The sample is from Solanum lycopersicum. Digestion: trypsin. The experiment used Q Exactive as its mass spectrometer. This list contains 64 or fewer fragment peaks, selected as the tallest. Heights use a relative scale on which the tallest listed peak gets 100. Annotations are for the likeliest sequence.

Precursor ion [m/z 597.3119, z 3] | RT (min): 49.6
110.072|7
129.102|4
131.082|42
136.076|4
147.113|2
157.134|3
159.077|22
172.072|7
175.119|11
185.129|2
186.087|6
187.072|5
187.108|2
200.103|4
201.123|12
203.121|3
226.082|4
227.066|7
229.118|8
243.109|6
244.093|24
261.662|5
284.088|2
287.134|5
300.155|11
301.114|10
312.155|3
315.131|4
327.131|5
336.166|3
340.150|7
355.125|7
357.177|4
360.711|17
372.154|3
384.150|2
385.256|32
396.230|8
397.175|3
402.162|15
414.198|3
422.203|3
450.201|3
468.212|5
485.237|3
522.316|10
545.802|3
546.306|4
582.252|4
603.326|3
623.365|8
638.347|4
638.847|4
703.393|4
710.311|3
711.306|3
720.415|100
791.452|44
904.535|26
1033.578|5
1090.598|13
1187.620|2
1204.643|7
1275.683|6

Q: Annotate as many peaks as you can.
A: y1 +R = 175.119, y3 +PI = 385.256, y4 +H = 522.316, y4(2+) = 261.662, y5 +T = 623.365, y6 +P = 720.415, y6(2+) = 360.711, y7 +A = 791.452, y7(2+) = 396.230, y8 +L = 904.535, y9 +E = 1033.578, y10 +G = 1090.598, y10(2+) = 545.802, y11 +N = 1204.643, y12 +A = 1275.683, y12(2+) = 638.347, b2 +SA = 159.077, b3 +Q = 287.134, b4 +D = 402.162, y6-NH3 = 703.393, y11-NH3 = 1187.620, b4-H2O = 384.150, a2 = 131.082, internal IA-CO = 157.134, internal NG = 172.072, internal IA = 185.129, internal AN = 186.087, internal GE = 187.072, internal AQ = 200.103, internal DI-CO = 201.123, internal DI = 229.118, internal ANG = 243.109, internal QD = 244.093, internal DIA = 300.155, internal NGE = 301.114, internal AQD = 315.131, internal PTH = 336.166, internal QDI = 357.177, internal ANGE = 372.154, internal DIAN = 414.198, internal PTHPI = 546.306, immonium H = 110.072, y12(2+) isotope = 638.847

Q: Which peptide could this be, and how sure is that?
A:
1) SAQDIANGELAPTHPIR (very high)

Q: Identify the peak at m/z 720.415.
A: That peak, m/z 720.415, is y6: the last 6 residues (PTHPIR), charge 1+.

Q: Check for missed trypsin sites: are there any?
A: No, none.